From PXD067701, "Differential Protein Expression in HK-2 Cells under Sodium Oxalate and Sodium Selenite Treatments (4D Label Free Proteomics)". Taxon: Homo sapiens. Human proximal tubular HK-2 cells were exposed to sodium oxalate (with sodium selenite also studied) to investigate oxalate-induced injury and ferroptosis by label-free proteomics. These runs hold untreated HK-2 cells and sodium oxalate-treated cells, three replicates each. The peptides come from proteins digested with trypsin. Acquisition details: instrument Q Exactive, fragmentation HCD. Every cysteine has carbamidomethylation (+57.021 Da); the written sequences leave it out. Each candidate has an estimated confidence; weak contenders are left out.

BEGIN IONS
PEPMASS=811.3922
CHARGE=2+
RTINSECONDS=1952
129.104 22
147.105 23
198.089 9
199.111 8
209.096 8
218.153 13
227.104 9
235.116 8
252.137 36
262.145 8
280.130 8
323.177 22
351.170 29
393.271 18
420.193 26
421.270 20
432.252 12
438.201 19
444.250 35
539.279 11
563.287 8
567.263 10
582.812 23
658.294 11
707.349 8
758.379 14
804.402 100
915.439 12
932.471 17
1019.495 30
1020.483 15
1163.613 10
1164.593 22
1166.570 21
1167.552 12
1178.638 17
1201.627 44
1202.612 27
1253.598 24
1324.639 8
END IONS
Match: EPAASFSQPGSMGLDK, confident, 99%
PTMs: none | Calculated mass: 1620.7454 Da | Precursor mass error: +15.1 ppm | Share of listed intensity explained: 45% | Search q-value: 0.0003 | From protein: Multiple coagulation factor deficiency protein 2 (MCFD2, Q8NI22) | Protein positions: 28-43 | Protein's organism: Homo sapiens | Observed mass: 1620.770 Da | Cleavage: one end was not made by the enzyme | Residues whose order the peaks leave open: E1-P2, G10-S11, G13-L14, D15-K16
Fragment assignments: {"129.104": "y1-H2O", "199.111": "a2", "209.096": "b2-H2O", "227.104": "b2", "262.145": "y2", "280.130": "b3-H2O", "351.170": "b4-H2O", "432.252": "y4", "438.201": "b5-H2O", "563.287": "y5", "707.349": "y7", "804.402": "y8", "915.439": "y9-NH3", "932.471": "y9", "1019.495": "y10", "1166.570": "y11", "1253.598": "y12", "1324.639": "y13"}